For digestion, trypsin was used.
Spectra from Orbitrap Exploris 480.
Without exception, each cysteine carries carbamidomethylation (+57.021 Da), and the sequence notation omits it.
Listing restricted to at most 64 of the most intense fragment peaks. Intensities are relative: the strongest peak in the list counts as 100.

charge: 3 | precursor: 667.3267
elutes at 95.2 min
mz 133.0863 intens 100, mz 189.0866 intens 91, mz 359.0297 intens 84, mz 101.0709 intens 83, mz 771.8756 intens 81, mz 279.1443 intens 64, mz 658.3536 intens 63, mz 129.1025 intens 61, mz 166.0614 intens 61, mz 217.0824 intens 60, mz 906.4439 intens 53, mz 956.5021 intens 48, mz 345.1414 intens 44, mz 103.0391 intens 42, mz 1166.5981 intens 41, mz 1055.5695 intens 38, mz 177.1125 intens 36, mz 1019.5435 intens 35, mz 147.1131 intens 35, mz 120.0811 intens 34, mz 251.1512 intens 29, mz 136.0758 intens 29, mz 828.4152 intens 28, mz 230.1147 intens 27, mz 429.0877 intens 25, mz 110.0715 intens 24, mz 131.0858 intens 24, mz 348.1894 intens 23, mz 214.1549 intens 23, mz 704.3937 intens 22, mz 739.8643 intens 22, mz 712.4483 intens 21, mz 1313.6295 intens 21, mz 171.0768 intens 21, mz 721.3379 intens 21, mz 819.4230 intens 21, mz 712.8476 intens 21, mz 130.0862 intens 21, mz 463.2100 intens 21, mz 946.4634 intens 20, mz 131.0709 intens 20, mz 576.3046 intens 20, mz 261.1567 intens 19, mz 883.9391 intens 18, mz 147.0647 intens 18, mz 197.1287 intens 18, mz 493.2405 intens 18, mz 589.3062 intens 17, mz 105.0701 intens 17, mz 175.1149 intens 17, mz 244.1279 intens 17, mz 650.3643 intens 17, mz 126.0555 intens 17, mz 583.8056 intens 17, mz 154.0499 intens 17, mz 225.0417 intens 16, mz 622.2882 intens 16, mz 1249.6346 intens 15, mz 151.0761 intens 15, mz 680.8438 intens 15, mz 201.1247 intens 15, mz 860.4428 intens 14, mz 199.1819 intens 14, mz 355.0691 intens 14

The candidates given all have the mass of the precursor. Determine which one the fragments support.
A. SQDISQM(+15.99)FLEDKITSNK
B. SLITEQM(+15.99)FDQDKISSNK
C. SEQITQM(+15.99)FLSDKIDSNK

C (SEQITQM(+15.99)FLSDKIDSNK).

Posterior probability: 99%
Fragment ions: 101.0709 = imm. Q, 120.0811 = imm. F, 129.1025 = y1-H2O+, 130.0862 = y1-NH3+, 147.1131 = y1+, 189.0866 = a2+, 217.0824 = b2+, 244.1279 = y2-NH3+, 261.1567 = y2+, 345.1414 = b3+, 348.1894 = y3+, 463.2100 = y4+, 576.3046 = y5+, 583.8056 = y10++, 704.3937 = y6+, 712.8476 = b12++, 771.8756 = y13++, 819.4230 = y7+, 828.4152 = y14++, 883.9391 = y15-NH3++, 906.4439 = y8+, 1019.5435 = y9+, 1166.5981 = y10+, 1313.6295 = y11+